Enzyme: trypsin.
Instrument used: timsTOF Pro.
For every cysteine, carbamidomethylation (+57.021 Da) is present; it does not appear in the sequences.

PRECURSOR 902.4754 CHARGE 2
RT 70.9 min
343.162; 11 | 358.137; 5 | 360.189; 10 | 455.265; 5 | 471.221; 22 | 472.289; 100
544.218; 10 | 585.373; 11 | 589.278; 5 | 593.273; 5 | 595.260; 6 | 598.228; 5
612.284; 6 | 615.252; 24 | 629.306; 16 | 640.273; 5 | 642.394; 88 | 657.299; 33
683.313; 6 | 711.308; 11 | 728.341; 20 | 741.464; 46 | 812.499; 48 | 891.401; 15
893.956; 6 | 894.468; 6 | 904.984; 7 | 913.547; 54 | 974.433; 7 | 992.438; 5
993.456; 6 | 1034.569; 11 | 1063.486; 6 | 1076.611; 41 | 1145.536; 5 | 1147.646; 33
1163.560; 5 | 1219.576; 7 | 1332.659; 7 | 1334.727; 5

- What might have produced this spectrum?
  INDQWAYTAVGIPVTR
Match probability: 99%

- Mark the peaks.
  y4 = 472.289, y5 +I = 585.373, y6 +G = 642.394, y7 +V = 741.464, y8 +A = 812.499, y9 +T = 913.547, y10 +Y = 1076.611, y11 +A = 1147.646, b3 +IND = 343.162, b4 +Q = 471.221, b5 +W = 657.299, b6 +A = 728.341, b7 +Y = 891.401, b9 +TA = 1063.486, b11 +VG = 1219.576, b12 +I = 1332.659, y4-NH3 = 455.265, b5-NH3 = 640.273, b6-NH3 = 711.308, b8-H2O = 974.433, b10-NH3 = 1145.536, a5 = 629.306, precursor-NH3^2 = 893.956, NDQ internal = 358.137, NDQW internal = 544.218